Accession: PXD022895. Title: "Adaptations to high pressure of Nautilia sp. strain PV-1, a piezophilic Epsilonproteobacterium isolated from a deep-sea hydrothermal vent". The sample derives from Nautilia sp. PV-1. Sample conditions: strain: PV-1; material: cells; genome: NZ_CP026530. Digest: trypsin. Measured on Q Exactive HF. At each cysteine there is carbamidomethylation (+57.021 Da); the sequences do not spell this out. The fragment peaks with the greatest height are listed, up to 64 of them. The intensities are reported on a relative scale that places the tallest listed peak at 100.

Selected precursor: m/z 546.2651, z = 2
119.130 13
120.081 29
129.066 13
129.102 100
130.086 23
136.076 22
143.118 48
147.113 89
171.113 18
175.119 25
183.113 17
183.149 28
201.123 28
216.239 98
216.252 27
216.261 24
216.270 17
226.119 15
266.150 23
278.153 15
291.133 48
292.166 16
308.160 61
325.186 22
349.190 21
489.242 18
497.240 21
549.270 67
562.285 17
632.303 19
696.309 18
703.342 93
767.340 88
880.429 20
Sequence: NPIAM[+15.9949]AEAMK (99%)
Mods: oxidation on M5 | Monoisotopic mass: 1090.5151 Da | Backbone bonds with an ion: 8 of 9 | Stretches of unproven order: A6-E7
Fragment ions: 129.10: y1-H2O, 130.09: y1-NH3, 147.11: y1, 278.15: y2, 308.16: b3-NH3, 325.19: b3, 349.19: y3, 489.24: y9²⁺, 549.27: y5, 632.30: y6-CH4SO, 696.31: y6, 703.34: y7-CH4SO, 767.34: y7, 880.43: y8